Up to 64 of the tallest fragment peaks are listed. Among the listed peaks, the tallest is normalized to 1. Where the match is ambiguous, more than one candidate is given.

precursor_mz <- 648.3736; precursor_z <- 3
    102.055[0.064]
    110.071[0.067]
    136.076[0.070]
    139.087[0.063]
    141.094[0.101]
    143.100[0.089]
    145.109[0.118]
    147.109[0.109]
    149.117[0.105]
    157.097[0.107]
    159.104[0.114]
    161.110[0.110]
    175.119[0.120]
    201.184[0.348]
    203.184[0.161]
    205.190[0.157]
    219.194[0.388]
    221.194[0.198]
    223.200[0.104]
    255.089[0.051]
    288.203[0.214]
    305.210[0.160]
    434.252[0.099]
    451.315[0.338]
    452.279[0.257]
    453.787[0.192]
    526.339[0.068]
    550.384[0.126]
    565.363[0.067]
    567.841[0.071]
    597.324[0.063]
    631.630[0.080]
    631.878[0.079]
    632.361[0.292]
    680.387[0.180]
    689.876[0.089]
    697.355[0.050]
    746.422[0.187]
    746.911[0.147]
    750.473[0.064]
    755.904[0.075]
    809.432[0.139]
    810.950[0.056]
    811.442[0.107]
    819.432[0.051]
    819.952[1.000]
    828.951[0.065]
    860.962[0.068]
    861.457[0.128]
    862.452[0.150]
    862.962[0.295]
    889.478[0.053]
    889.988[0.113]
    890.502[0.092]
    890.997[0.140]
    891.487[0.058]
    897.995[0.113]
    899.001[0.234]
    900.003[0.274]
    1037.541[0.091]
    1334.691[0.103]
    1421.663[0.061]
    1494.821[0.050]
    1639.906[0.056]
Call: [+304.2054]-FLDEIDRAEVK[+304.2054] - 0.99
Modified residues: an iTRAQ 8-plex tag on the N-terminus and an iTRAQ 8-plex tag on K11
Elemental formula: C73[13C]14H143N21[15N]2O26
Theoretical neutral mass: 1942.0985 Da
Precursor mass error: +0.2 ppm
Explained intensity: 26%
Backbone bonds with an ion: 8 of 10
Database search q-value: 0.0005
Protein's organism: Phaeodactylum tricornutum
Identified fragments:
- immonium E, 102.055
- intact tag, 305.210
- y1, 451.315
- b1, 452.279
- y5(2+), 453.787
- y2, 550.384
- b2, 565.363
- y7(2+), 567.841
- b7(2+), 597.324
- y8(2+), 632.361
- b3, 680.387
- y9(2+), 689.876
- y10(2+), 746.422
- b4, 809.432
- b6, 1037.541

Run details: Material from Phaeodactylum tricornutum was analysed. Cleaved with trypsin. MS used: LTQ Orbitrap Velos.